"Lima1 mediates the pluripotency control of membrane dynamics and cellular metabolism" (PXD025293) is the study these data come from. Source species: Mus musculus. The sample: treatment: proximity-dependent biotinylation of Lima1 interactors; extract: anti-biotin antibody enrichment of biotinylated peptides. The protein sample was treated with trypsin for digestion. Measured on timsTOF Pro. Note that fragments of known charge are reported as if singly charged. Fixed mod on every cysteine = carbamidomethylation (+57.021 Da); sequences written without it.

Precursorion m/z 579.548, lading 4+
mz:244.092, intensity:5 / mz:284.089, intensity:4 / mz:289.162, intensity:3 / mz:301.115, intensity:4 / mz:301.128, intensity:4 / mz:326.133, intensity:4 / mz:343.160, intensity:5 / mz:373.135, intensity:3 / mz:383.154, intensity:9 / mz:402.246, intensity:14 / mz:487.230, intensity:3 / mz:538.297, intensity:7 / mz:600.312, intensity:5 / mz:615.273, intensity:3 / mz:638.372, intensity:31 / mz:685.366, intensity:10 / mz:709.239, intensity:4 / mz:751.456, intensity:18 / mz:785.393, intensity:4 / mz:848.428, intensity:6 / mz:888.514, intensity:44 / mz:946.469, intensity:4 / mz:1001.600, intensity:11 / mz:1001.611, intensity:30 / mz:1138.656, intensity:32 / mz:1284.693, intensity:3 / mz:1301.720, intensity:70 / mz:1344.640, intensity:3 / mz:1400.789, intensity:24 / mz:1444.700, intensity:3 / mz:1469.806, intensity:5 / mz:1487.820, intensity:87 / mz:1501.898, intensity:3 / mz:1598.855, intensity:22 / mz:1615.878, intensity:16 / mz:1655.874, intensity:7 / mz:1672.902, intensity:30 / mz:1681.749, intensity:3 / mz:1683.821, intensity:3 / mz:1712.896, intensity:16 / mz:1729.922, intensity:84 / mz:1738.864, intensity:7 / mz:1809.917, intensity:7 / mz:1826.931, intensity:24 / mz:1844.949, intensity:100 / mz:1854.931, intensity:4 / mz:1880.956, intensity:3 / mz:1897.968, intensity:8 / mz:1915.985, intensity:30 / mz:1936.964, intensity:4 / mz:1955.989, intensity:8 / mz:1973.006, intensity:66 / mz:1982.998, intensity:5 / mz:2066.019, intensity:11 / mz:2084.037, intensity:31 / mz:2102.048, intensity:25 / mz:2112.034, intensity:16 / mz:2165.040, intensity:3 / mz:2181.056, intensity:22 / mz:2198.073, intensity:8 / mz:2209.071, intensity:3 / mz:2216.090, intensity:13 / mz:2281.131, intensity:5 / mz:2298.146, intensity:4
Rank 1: VNEGADGGQSVYHIHLHVLGGR (99%)
Modifications: none
Intensity explained: 83%
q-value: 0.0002
Protein's organism: Mus musculus
Measured neutral mass: 2314.163 Da
Termini: one end was not made by the enzyme
Order not fixed by the main ion series: H17-V18, G21-R22
Ion assignments: 1844.95: y17; 1487.82: y13; 1729.92: y16; 1301.72: y11; 1973.01: y19; 888.51: y8; 1138.66: y10; 2084.04: b20; 638.37: y6; 1915.99: y18; 1672.90: y15; 2102.05: y20; 1400.79: y12; 1826.93: y17-H2O; 1598.86: y14-NH3; 751.46: y7; 1615.88: y14; 1712.90: y16-NH3; 402.25: y4; 2216.09: y21; 2066.02: b20-H2O; 1001.60: y9; 383.15: b4-NH3; 1897.97: y18-H2O; 2198.07: y21-H2O; 1955.99: y19-NH3; 1655.87: y15-NH3; 1469.81: y13-H2O; 343.16: b3; 244.09: NE internal; 301.13: YH internal; 326.13: b3-NH3; 301.12: NEG internal; 289.16: y3; 373.14: EGAD internal; 487.23: SVYH internal; 1284.69: y11-NH3